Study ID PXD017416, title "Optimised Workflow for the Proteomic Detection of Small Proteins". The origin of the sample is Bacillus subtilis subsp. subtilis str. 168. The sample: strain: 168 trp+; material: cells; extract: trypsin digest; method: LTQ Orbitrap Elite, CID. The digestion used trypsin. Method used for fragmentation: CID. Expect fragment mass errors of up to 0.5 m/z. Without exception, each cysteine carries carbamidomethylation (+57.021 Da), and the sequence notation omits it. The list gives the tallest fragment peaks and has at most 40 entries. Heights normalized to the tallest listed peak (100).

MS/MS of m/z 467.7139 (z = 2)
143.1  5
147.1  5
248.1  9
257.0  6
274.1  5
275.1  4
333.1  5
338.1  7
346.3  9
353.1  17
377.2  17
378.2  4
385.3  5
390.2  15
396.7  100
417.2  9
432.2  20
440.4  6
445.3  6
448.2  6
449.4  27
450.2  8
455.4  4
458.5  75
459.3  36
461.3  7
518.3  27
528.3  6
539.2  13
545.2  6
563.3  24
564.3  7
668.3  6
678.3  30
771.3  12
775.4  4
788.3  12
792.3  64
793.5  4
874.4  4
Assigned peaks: y1 = 147.1, y2 = 333.1, y3 = 390.2, y4 = 461.3, y5 = 518.3, y6 = 678.3, y7 = 792.3, y7^2+ = 396.7, y8^2+ = 432.2, b2 = 143.1, b3 = 257.0, b4 = 417.2, b6 = 545.2, b8 = 788.3, y7-NH3 = 775.4, b6-NH3 = 528.3, b8-NH3 = 771.3, precursor-H2O^2+ = 458.5, y7 M+1 = 793.5
Call: AANCGAGWK
Estimated confidence: high, 99%
Modifications: only the fixed ones; Monoisotopic mass: 933.4127 Da; Intensity explained: 65%; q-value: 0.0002; Order taken from the database: none